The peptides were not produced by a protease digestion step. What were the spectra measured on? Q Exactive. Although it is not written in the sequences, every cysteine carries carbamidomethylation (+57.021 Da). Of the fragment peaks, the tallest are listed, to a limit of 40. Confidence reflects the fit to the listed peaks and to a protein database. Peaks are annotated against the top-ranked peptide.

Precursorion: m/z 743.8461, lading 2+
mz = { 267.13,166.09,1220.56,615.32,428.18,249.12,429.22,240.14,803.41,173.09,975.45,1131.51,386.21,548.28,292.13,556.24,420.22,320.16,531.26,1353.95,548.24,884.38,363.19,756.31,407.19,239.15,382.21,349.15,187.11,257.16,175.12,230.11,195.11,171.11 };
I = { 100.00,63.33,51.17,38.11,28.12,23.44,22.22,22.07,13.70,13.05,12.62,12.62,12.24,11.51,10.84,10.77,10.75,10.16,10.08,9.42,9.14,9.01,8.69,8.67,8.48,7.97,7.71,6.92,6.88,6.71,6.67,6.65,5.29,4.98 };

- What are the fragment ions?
  166.09 (y1 +F), 267.13 (y2 +T), 257.16 (b2 +KQ), 420.22 (b3 +Y), 548.28 (b4 +Q), 803.41 (b7 +GPT), 975.45 (b9 +GD), 1220.56 (b12 +SSA), 249.12 (y2-H2O), 320.16 (y3-H2O), 407.19 (y4-H2O), 239.15 (b2-H2O), 240.14 (b2-NH3), 531.26 (b4-NH3), 1131.51 (b11-H2O), 173.09 (int AT), 292.13 (int QY), 349.15 (int YQG)

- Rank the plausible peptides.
  1. KQYQGPTGDSSATF - 99%

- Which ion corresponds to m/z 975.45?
  The peak at m/z 975.45 belongs to b9, i.e. the first 9 residues (KQYQGPTGD), charge 1+.

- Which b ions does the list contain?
  b2, b3, b4, b7, b9 and b12.

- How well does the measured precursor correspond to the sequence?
  Calculated m/z 743.8441 implies an error of +2.7 ppm.

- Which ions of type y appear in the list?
  y1 and y2.